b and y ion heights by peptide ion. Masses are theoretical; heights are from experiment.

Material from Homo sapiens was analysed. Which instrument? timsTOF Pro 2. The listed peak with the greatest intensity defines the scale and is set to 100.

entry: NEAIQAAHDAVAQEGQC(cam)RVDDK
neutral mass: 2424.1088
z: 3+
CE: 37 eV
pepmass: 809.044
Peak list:
1091.519; I=100 "y(20)++" | 1234.548; I=98 "y(10)" | 617.778; I=87 "y(10)++" |
999.458; I=83 "y(18)++" | 864.392; I=78 "y(15)++" | 315.130; I=77 "b(3)" |
511.239; I=75 "b(10)++" | 489.227; I=75 "y(8)++" | 560.773; I=73 "b(11)++" |
1056.000; I=72 "y(19)++" | 935.429; I=70 "y(17)++" | 975.448; I=70 "b(18)++" |
792.367; I=68 "y(6)" | 950.433; I=60 "b(9)" | 556.273; I=58 "b(5)" |
262.140; I=57 "y(2)" | 428.214; I=56 "b(4)" | 1082.495; I=56 "b(20)++" |
698.347; I=47 "b(7)" | 899.910; I=46 "y(16)++" | 653.296; I=44 "y(11)++" |
244.093; I=38 "b(2)" | 835.406; I=37 "b(8)" | 977.447; I=37 "y(8)" |
1140.009; I=36 "b(21)++" | 1106.490; I=36 "y(9)" | 627.310; I=33 "b(6)" |
1191.575; I=31 "b(12)" | 1021.470; I=25 "b(10)" | 1120.538; I=24 "b(11)" |
1475.691; I=8 "y(13)"

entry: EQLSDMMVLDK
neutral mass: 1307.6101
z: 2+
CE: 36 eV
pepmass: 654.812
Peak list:
262.140; I=100 "y(2)" | 605.333; I=53 "y(5)" | 938.432; I=49 "y(8)" |
851.400; I=41 "y(7)" | 375.224; I=38 "y(3)" | 474.292; I=38 "y(4)" |
736.373; I=35 "y(6)" | 458.225; I=25 "b(4)" | 1051.516; I=15 "y(9)"

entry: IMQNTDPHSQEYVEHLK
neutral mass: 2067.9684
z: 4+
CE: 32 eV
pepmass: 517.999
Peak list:
397.256; I=100 "y(3)" | 683.841; I=100 "y(11)++" | 635.315; I=61 "y(10)++" |
487.233; I=60 "b(4)" | 625.367; I=56 "y(5)" | 526.298; I=45 "y(4)" |
1132.563; I=33 "y(9)" | 788.430; I=29 "y(6)"

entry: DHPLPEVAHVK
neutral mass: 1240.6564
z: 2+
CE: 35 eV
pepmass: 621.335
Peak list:
383.240; I=100 "y(3)" | 989.578; I=98 "y(9)" | 454.277; I=88 "y(4)" |
553.346; I=75 "y(5)" | 253.093; I=57 "b(2)" | 463.230; I=56 "b(4)" |
859.431; I=51 "b(8)" | 892.525; I=50 "y(8)" | 350.146; I=44 "b(3)" |
779.441; I=44 "y(7)" | 996.490; I=17 "b(9)"

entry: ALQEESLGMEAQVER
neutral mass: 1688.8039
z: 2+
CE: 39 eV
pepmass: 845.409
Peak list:
531.289; I=100 "y(4)" | 403.230; I=67 "y(3)" | 658.304; I=65 "b(6)" |
771.388; I=65 "b(7)" | 919.430; I=65 "y(8)" | 304.162; I=53 "y(2)" |
602.326; I=51 "y(5)" | 862.409; I=47 "y(7)" | 828.410; I=46 "b(8)" |
1248.589; I=46 "y(11)" | 1377.631; I=46 "y(12)" | 731.368; I=41 "y(6)" |
1032.514; I=38 "y(9)" | 1119.546; I=10 "y(10)"

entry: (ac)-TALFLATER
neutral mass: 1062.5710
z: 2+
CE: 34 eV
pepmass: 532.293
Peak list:
588.339; I=100 "b(5)" | 475.255; I=95 "b(4)" | 589.330; I=93 "y(5)" |
760.424; I=68 "b(7)" | 889.467; I=61 "b(8)" | 659.376; I=51 "b(6)" |
405.209; I=43 "y(3)" | 476.246; I=22 "y(4)"

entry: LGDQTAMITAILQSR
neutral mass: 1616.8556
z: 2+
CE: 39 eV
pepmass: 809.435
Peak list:
503.294; I=100 "y(4)" | 901.547; I=79 "y(8)" | 414.198; I=75 "b(4)" |
515.246; I=66 "b(5)" | 390.210; I=63 "y(3)" | 616.378; I=61 "y(5)" |
1447.757; I=57 "y(13)" | 586.283; I=55 "b(6)" | 788.462; I=55 "y(7)" |
830.408; I=46 "b(8)" | 1103.624; I=44 "y(10)" | 717.324; I=36 "b(7)" |
1228.661; I=36 "b(12)" | 687.415; I=29 "y(6)" | 1032.587; I=20 "y(9)" |
1204.672; I=19 "y(11)"

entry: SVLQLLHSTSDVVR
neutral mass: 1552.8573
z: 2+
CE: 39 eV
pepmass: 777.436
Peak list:
300.192; I=100 "b(3)" | 1126.621; I=91 "y(10)" | 900.453; I=89 "y(8)" |
791.477; I=84 "b(7)" | 541.334; I=70 "b(5)" | 763.394; I=69 "y(7)" |
428.250; I=67 "b(4)" | 1013.537; I=63 "y(9)" | 878.509; I=57 "b(8)"

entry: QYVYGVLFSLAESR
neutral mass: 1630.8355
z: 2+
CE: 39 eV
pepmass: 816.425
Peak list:
292.129; I=100 "b(2)" | 611.282; I=67 "b(5)" | 462.231; I=66 "y(4)" |
391.198; I=64 "b(3)" | 662.347; I=60 "y(6)" | 391.194; I=53 "y(3)" |
809.415; I=48 "y(7)" | 710.351; I=46 "b(6)" | 1340.721; I=44 "y(12)" |
922.499; I=44 "y(8)" | 1021.568; I=40 "y(9)" | 575.315; I=39 "y(5)" |
823.435; I=37 "b(7)" | 1078.589; I=34 "y(10)" | 1503.784; I=28 "y(13)" |
1241.652; I=25 "y(11)" | 1241.656; I=23 "b(11)" | 554.261; I=21 "b(4)"

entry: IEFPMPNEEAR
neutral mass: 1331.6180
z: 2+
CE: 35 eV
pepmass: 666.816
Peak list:
715.337; I=100 "y(6)" | 487.255; I=91 "b(4)" | 943.430; I=79 "y(8)" |
715.348; I=73 "b(6)" | 846.377; I=56 "y(7)" | 243.134; I=51 "b(2)" |
1090.499; I=48 "y(9)" | 618.296; I=33 "b(5)" | 618.284; I=31 "y(5)" |
375.199; I=27 "y(3)" | 1219.541; I=25 "y(10)" | 390.202; I=10 "b(3)"

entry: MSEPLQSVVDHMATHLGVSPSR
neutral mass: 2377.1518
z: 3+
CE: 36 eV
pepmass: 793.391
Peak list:
348.122; I=100 "b(3)" | 1024.553; I=99 "y(10)" | 445.175; I=83 "b(4)" |
686.318; I=83 "b(6)" | 1010.485; I=75 "b(19)++" | 1155.594; I=72 "y(11)" |
846.928; I=69 "y(16)++" | 1016.026; I=69 "y(19)++" | 803.412; I=68 "y(15)++" |
773.350; I=67 "b(7)" | 917.435; I=65 "b(17)++" | 852.469; I=62 "y(8)" |
602.326; I=59 "y(6)" | 753.878; I=57 "y(14)++" | 704.344; I=55 "y(13)++" |
646.830; I=54 "y(12)++" | 545.304; I=53 "y(5)" | 446.236; I=50 "y(4)" |
715.410; I=47 "y(7)" | 910.957; I=40 "y(17)++" | 1080.547; I=38 "y(20)++" |
1354.613; I=35 "b(12)" | 1292.653; I=30 "y(12)" | 953.516; I=29 "y(9)" |
358.208; I=20 "y(7)++" | 888.924; I=19 "b(16)++" | 1124.063; I=9 "y(21)++"

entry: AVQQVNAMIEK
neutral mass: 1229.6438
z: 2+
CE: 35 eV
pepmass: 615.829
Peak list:
389.239; I=100 "y(3)" | 804.428; I=87 "y(7)" | 299.171; I=83 "b(3)" |
932.487; I=79 "y(8)" | 705.360; I=68 "y(6)" | 526.298; I=57 "b(5)" |
520.280; I=49 "y(4)" | 955.503; I=47 "b(9)" | 711.378; I=41 "b(7)" |
427.230; I=38 "b(4)" | 1060.546; I=34 "y(9)" | 591.317; I=22 "y(5)"